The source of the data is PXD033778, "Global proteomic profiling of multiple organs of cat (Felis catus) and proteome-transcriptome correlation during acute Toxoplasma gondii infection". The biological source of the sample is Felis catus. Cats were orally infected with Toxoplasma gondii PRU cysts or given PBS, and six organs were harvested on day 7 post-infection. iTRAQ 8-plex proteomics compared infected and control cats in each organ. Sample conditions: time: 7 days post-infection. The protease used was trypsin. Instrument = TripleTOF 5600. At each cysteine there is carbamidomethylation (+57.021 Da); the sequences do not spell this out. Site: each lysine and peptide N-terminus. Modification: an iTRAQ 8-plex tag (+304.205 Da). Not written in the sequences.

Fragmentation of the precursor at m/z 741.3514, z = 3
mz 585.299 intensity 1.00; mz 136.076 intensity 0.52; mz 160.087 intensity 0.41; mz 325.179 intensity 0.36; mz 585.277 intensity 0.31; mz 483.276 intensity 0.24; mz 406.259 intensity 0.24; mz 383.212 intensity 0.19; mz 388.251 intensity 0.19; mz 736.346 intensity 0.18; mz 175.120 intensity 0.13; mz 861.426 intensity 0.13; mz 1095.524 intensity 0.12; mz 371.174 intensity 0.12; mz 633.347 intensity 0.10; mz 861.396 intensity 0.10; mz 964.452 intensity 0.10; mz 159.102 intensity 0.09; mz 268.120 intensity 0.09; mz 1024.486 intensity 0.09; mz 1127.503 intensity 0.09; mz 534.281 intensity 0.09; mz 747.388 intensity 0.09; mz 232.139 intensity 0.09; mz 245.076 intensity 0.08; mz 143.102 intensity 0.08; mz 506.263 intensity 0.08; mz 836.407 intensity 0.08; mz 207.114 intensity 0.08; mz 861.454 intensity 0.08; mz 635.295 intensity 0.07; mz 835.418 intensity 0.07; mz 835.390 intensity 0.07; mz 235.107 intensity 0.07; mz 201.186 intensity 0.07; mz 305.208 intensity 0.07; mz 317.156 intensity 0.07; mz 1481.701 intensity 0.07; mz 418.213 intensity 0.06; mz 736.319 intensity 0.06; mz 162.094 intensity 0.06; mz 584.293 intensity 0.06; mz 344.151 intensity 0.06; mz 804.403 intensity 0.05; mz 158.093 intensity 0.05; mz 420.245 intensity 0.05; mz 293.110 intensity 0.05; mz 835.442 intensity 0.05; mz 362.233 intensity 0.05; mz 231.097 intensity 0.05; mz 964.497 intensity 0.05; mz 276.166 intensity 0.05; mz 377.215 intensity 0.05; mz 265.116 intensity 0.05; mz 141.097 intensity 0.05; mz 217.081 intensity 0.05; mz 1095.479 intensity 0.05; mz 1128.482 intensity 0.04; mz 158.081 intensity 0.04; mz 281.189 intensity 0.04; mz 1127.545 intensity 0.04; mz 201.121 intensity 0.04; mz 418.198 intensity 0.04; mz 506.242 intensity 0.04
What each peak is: 175.120 -> y1 +R | 276.166 -> y2 +T | 377.215 -> y3 +T | 506.263 -> y4 +E | 635.295 -> y5 +E | 736.346 -> y6 +T | 835.418 -> y7 +V | 418.213 -> y7²⁺ | 964.452 -> y8 +E | 1127.503 -> y9 +Y | 406.259 -> b1 +T | 747.388 -> b4 +PED | 804.403 -> b5 +G | 861.426 -> b6 +G | 1024.486 -> b7 +Y | 1095.524 -> b8 +A | 158.093 -> y1-NH3 | 136.076 -> immonium Y
Candidate: TPEDGGYAYEVTEETTR
Estimated confidence: 99%
PTMs: only the fixed ones
Precursor error: -0.3 ppm
Matched intensity: 30%
Backbone bonds with an ion: 14 of 16
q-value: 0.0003
Source protein: Microtubule associated protein 1B (MAP1B, A0ABI7Y8G7)
Stretches of unproven order: P2-D4